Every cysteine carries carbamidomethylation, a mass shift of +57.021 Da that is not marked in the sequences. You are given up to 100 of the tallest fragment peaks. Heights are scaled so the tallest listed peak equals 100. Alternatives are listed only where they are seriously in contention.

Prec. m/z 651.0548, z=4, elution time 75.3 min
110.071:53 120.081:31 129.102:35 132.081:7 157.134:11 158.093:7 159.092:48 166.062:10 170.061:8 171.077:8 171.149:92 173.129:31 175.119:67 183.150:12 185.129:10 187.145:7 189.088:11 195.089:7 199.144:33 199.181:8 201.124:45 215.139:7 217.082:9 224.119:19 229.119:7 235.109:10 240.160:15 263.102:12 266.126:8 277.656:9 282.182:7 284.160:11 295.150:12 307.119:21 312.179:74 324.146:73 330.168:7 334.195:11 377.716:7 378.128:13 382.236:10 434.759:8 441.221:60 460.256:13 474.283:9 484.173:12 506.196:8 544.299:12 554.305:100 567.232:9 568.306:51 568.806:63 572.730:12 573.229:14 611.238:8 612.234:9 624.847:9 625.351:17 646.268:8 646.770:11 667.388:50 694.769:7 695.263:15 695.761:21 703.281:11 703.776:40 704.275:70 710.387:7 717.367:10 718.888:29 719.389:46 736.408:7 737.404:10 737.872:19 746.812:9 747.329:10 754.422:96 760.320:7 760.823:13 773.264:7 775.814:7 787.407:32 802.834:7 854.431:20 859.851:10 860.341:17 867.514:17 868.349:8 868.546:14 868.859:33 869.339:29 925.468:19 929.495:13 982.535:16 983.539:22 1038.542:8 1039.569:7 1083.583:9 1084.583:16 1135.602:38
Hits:
1. WHCQCKQDFN[+0.9840]ITDISLLEHR (prob. 85%)
2. WHCQCKQ[+0.9840]DFNITDISLLEHR (prob. 5%)
Elemental formula: C112H169N33O35S2
Precursor mass error: +0.0 ppm
Explained intensity: 40%
Cleavages seen: 14 of 19
Protein match: Uromodulin (UMOD, P07911)
Residues whose order the peaks leave open: W1-H2, C5-Q7, D8-N10
Peak identities (top candidate):
* 110.071 = immonium H
* 120.081 = immonium F
* 158.093 = y1-NH3+
* 159.092 = immonium W
* 175.119 = y1+
* 277.656 = y4++
* 295.150 = y2-NH3+
* 312.179 = y2+
* 324.146 = b2+
* 330.168 = int. N[+0.9840]IT
* 334.195 = y5++
* 377.716 = y6++
* 378.128 = b5-NH3++
* 441.221 = y3+
* 484.173 = b3+
* 506.196 = b7-NH3++
* 554.305 = y4+
* 612.234 = b4+
* 667.388 = y5+
* 694.769 = b10-NH3++
* 703.281 = b10++
* 736.408 = y6-H2O+
* 737.404 = y6-NH3+
* 754.422 = y6+
* 787.407 = y13++
* 867.514 = y7+
* 982.535 = y8+
* 1083.583 = y9+

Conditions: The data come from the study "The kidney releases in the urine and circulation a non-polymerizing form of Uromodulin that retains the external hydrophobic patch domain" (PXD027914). The specimen is from Homo sapiens. Digested with trypsin. Dissociation method: HCD.